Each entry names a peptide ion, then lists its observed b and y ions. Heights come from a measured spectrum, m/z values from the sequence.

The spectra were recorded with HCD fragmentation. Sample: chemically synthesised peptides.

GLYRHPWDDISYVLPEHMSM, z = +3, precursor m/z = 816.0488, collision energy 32
150.058 1 [y1] | 171.113 2 [b2] | 237.090 2 [y2] | 362.698 2 [b6^2] | 366.146 1 [y6^2] |
368.131 2 [y3] | 455.738 7 [b7^2] | 490.277 15 [b4] | 505.190 17 [y4] | 513.251 18 [b8^2] |
570.765 100 [b9^2] | 627.336 47 [b5] | 670.823 29 [b11^2] | 724.389 2 [b6] | 731.285 44 [y6] |
752.354 15 [b12^2] | 801.889 17 [b13^2] | 844.369 17 [y7] | 858.431 7 [b14^2] | 910.468 2 [b7] |
943.438 7 [y8] | 971.478 2 [b16^2] | 1025.495 6 [b8] | 1106.501 5 [y9] | 1140.522 15 [b9] |
1193.533 9 [y10] | 1253.606 3 [b10] | 1340.638 4 [b11] | 1503.702 3 [b12] | 1536.671 2 [y13] |
1602.770 2 [b13]

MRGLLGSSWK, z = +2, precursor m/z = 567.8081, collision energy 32
147.113 73 [y1] | 288.149 4 [b2] | 333.192 31 [y2] | 420.224 12 [y3] | 458.254 8 [b4] |
502.288 4 [y9^2] | 564.278 15 [y5] | 571.338 19 [b5] | 628.360 12 [b6] | 677.362 8 [y6] |
715.392 27 [b7] | 802.424 100 [b8] | 847.467 19 [y8] | 988.503 58 [b9]

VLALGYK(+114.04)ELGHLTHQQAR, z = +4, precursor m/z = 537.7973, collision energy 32
175.119 17 [y1] | 213.160 56 [b2] | 246.156 4 [y2] | 284.197 18 [b3] | 320.170 6 [y5^2] |
374.215 9 [y3] | 427.236 4 [y7^2] | 495.765 16 [y8^2] | 502.273 14 [y4] | 511.274 13 [y12^3] |
524.276 31 [y9^2] | 565.629 28 [y13^3] | 580.818 18 [y10^2] | 584.636 58 [y14^3] | 622.331 45 [y15^3] |
639.332 26 [y5] | 645.339 45 [y11^2] | 646.010 22 [y16^3] | 683.704 9 [y17^3] | 740.380 40 [y6] |
766.408 58 [y12^2] | 847.940 21 [y13^2] | 853.464 20 [y7] | 876.450 100 [y14^2] | 932.992 17 [y15^2] |
990.523 4 [y8] | 1047.544 6 [y9] | 1160.628 6 [y10]

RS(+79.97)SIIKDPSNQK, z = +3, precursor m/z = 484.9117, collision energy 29
147.113 9 [y1] | 275.171 3 [y2] | 287.153 22 [y5^2] | 324.107 3 [b2] | 344.667 3 [y6^2] |
389.214 6 [y3] | 408.714 12 [y7^2] | 440.718 38 [b7^2] | 465.256 3 [y8^2] | 476.246 13 [y4] |
489.244 3 [b8^2] | 524.223 34 [b4] | 532.760 2 [b9^2] | 565.314 2 [y10^2] | 573.299 100 [y5] |
589.782 5 [b10^2] | 637.307 37 [b5] | 653.811 3 [b11^2] | 688.326 35 [y6] | 765.402 5 [b6] |
816.421 19 [y7] | 880.429 6 [b7] | 929.505 3 [y8]

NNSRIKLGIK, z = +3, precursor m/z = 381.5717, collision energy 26
147.113 33 [y1] | 159.113 1 [y3^2] | 215.655 5 [y4^2] | 229.093 8 [b2] | 236.617 1 [b4^2] |
260.197 7 [y2] | 279.702 1 [y5^2] | 317.218 31 [y3] | 357.206 2 [b6^2] | 413.748 4 [b7^2] |
414.295 4 [y7^2] | 430.302 52 [y4] | 442.259 4 [b8^2] | 457.811 69 [y8^2] | 472.226 4 [b4] |
498.801 6 [b9^2] | 514.832 100 [y9^2] | 558.397 5 [y5] | 585.310 4 [b5] | 713.405 4 [b6]

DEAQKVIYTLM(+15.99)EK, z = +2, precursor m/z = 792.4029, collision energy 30
147.113 28 [y1] | 245.077 100 [b2] | 276.155 18 [y2] | 316.114 51 [b3] | 423.191 33 [y3] |
444.173 31 [b4] | 524.769 4 [b9^2] | 536.275 16 [y4] | 570.820 12 [y9^2] | 572.267 12 [b5] |
634.850 7 [y10^2] | 637.323 33 [y5] | 670.368 27 [y11^2] | 671.336 54 [b6] | 734.889 19 [y12^2] |
784.420 31 [b7] | 800.386 52 [y6] | 913.470 74 [y7] | 947.483 9 [b8] | 1012.538 62 [y8] |
1048.531 6 [b9] | 1140.633 28 [y9] | 1161.615 6 [b10]

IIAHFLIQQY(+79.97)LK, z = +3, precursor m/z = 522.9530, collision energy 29
147.113 10 [y1] | 227.175 13 [b2] | 260.197 11 [y2] | 291.674 6 [b5^2] | 348.216 5 [b6^2] |
380.175 5 [y5^2] | 404.758 1 [b7^2] | 435.271 8 [b4] | 436.717 5 [y6^2] | 468.787 2 [b8^2] |
503.227 36 [y3] | 582.340 57 [b5] | 631.285 49 [y4] | 635.323 22 [y9^2] | 670.842 49 [y10^2] |
695.424 100 [b6] | 727.384 41 [y11^2] | 759.344 9 [y5] | 808.508 30 [b7] | 872.428 22 [y6] |
936.567 2 [b8] | 985.512 15 [y7] | 1132.580 28 [y8]

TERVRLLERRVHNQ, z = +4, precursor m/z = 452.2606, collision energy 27
147.076 100 [y1] | 261.119 20 [y2] | 321.688 40 [b5^2] | 405.228 100 [y6^2] | 499.293 60 [b8^2] |
515.974 60 [b12^3] | 526.291 20 [y8^2] | 553.989 100 [b13^3] | 582.833 40 [y9^2]